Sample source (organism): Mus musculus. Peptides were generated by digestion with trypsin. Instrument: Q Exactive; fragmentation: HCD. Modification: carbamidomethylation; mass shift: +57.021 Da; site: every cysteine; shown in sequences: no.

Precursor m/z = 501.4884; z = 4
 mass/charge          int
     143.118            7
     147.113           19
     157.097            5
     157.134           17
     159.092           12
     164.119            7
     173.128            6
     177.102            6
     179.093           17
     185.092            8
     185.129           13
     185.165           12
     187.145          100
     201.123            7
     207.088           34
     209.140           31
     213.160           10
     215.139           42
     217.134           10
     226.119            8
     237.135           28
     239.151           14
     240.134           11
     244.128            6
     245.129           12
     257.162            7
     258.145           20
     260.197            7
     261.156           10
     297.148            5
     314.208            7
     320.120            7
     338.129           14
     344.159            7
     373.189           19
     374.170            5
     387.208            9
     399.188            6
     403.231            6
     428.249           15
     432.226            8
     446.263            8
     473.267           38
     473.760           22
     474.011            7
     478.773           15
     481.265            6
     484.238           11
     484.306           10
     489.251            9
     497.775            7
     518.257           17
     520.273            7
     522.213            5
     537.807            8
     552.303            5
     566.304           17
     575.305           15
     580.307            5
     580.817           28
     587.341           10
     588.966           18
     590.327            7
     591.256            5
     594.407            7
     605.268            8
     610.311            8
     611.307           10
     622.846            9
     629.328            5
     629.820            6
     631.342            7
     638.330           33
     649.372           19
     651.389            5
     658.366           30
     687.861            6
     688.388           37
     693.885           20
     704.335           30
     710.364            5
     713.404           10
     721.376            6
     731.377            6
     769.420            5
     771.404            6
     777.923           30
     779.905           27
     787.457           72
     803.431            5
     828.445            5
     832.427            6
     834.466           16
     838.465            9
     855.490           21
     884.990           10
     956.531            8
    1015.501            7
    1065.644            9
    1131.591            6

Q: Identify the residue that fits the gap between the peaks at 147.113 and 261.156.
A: Taking the difference yields 114.043, in agreement with asparagine (N), residue mass 114.043.

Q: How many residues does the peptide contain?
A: Residues: 17.

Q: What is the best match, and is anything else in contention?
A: M(+15.99)CHPSVDGFTPRLPMNK
Chance of being right: 0.99

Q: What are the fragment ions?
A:
* 147.113 = y1
* 261.156 = y2
* 489.251 = y4
* 245.129 = y4^2+
* 855.490 = y7
* 428.249 = y7^2+
* 956.531 = y8
* 478.773 = y8^2+
* 552.303 = y9^2+
* 580.817 = y10^2+
* 638.330 = y11^2+
* 687.861 = y12^2+
* 731.377 = y13^2+
* 779.905 = y14^2+
* 520.273 = y14^3+
* 244.128 = y2-NH3
* 838.465 = y7-NH3
* 629.328 = y11-H2O^2+
* 629.820 = y11-NH3^2+
* 771.404 = y14-NH3^2+
Likely also present: TLVLEGLEK [z=2] - b2 215.139, b3 314.208, y4 446.263, y5 575.305, y6 688.388, y7 787.457